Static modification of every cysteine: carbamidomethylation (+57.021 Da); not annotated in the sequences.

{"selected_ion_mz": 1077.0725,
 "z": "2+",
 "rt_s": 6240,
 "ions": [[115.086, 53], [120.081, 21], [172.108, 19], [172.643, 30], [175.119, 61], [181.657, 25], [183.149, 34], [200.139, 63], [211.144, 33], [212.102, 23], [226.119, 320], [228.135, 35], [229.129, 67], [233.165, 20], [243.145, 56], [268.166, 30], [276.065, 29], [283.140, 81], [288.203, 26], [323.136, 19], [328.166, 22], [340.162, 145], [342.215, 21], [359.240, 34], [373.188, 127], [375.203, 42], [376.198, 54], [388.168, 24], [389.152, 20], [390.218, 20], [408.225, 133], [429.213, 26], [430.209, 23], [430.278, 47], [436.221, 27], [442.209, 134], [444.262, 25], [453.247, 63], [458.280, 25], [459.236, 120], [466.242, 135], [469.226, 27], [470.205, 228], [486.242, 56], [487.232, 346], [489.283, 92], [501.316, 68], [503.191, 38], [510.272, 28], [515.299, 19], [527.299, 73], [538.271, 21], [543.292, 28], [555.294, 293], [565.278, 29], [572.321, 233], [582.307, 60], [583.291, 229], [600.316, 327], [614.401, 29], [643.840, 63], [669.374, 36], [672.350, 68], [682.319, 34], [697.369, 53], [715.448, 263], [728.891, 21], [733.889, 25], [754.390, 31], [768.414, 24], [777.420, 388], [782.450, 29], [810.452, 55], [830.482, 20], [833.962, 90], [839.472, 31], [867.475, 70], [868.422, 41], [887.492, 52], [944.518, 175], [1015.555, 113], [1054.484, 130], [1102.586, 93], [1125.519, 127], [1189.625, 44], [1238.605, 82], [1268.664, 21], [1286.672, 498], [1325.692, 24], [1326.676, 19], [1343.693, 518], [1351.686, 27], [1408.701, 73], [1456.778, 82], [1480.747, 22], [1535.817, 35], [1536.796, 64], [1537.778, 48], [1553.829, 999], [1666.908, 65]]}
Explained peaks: 1553.829 (y17), 1343.693 (y15), 1286.672 (y14), 777.420 (y17(2+)), 487.232 (b5), 600.316 (b6), 226.119 (internal PQ), 715.448 (y7), 572.321 (a6), 583.291 (b6-NH3), 470.205 (b5-NH3), 944.518 (y10), 340.162 (b4), 373.188 (internal PQF), 459.236 (a5), 1015.555 (y11), 1102.586 (y12), 833.962 (y18(2+)), 1456.778 (y16), 283.140 (internal GPQ), 867.475 (b9), 672.350 (y15(2+)), 501.316 (y5), 1666.908 (y18), 1536.796 (y17-NH3), 643.840 (y14(2+)), 175.119 (y1), 582.307 (b6-H2O), 810.452 (b8), 697.369 (b7), 887.492 (y9), 430.278 (y4), 1189.625 (y13), 669.374 (a7), 1535.817 (y17-H2O), 183.149 (internal LP-CO), 359.240 (y3), 211.144 (internal LP), 268.166 (internal PLG), 614.401 (y6), 288.203 (y2), 768.414 (y17-H2O(2+)), 1325.692 (y15-H2O), 212.102 (b3), 430.209 (internal GPQF), 1268.664 (y14-H2O), 120.081 (immonium F), 342.215 (y3-NH3), 728.891 (y16(2+)), 830.482 (y8), 1326.676 (y15-NH3), 323.136 (b4-NH3)
Suggested sequence: GGPQFLPLGPSSAGGDTIAAALR
How sure: firm, 99%
Modified residues: none | Mass error: +1.3 ppm | Share of listed intensity explained: 72% | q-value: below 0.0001 | Observed mass: 2152.130 Da | Residues whose order the peaks leave open: G1-P3
Apparently also in the isolation window: NLCDLGAGLLAGESVTDGSFR (2+, m/z 1076.52): 228.135 (b2), 388.168 (b3), 466.242 (y4), 503.191 (b4), 682.319 (y6), 868.422 (y8), 1054.484 (y10), 1125.519 (y11), 1238.605 (y12), 1351.686 (y13), 1408.701 (y14)

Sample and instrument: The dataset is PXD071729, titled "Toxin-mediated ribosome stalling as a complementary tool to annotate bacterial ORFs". Taxon: Mycobacterium tuberculosis H37Rv. The peptides come from proteins digested with trypsin. Instrument for these spectra: Orbitrap Eclipse.